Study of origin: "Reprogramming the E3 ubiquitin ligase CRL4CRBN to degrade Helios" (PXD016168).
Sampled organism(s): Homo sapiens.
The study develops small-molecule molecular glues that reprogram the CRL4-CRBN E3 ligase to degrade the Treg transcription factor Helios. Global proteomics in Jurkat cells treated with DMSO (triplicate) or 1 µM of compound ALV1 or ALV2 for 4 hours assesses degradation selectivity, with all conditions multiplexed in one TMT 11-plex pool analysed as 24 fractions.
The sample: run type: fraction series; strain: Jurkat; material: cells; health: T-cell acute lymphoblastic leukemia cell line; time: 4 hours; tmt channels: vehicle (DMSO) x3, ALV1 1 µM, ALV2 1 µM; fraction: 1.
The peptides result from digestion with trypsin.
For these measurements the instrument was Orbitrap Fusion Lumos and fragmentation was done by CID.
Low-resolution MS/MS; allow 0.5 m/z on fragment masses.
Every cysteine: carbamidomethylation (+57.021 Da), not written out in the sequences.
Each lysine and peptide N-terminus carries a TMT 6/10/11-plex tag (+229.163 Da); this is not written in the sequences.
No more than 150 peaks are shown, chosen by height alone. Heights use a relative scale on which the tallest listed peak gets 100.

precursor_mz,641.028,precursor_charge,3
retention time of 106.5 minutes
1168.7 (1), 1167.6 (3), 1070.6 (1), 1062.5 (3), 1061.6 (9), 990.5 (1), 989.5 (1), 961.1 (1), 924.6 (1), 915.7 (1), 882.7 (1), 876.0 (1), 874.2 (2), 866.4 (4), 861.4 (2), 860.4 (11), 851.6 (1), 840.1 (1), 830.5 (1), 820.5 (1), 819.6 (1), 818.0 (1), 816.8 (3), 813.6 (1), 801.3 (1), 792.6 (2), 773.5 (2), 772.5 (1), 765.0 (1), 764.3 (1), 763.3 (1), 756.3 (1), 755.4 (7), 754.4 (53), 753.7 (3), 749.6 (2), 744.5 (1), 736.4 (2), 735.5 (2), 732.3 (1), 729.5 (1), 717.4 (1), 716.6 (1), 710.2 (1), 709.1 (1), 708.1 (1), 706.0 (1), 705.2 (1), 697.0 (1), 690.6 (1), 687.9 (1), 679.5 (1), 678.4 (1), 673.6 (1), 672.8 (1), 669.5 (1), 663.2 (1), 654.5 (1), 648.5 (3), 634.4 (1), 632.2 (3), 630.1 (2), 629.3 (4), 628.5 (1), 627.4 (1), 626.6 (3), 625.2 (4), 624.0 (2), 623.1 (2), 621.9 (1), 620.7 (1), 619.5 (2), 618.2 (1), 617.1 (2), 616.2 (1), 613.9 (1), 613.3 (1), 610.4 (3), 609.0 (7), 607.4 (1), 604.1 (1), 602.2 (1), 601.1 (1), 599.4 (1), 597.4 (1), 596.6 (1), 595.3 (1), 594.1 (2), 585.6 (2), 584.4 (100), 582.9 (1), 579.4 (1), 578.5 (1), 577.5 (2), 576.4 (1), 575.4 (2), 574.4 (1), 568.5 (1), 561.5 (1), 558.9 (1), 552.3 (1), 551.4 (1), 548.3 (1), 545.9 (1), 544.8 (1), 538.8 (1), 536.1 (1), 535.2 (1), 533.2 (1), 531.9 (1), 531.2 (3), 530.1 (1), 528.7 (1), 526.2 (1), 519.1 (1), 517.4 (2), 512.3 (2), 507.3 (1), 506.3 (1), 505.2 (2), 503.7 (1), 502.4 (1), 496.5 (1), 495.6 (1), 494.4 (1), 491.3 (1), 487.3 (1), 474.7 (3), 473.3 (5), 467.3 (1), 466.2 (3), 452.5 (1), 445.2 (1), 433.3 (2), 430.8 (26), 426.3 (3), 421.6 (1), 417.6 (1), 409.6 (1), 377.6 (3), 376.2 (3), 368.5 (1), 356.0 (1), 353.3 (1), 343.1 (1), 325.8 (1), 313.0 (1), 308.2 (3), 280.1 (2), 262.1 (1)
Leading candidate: APNLEPPLPEEEK
Reliability: 0.99
Mods: only the fixed ones
Elemental formula: C81[13C]8H143N17[15N]2O27
Cleavages seen: 6 of 12
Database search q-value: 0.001
Protein's organism: Homo sapiens
Observed mass: 1920.062 Da
Residues whose order the peaks leave open: A1-E5, P9-E11
Explained peaks: y8^2 584.4; b5 754.4; y5^2 430.8; y5 860.4; b8 1061.6; b5 iso1 755.4; b8^2 531.2; b7^2 474.7; y1 376.2; y8 1167.6; b6^2 426.3; b8 iso1 1062.5; b12^2 773.5; y2 505.2; y5 iso1 861.4; y8 iso1 1168.7; y2 iso1 506.3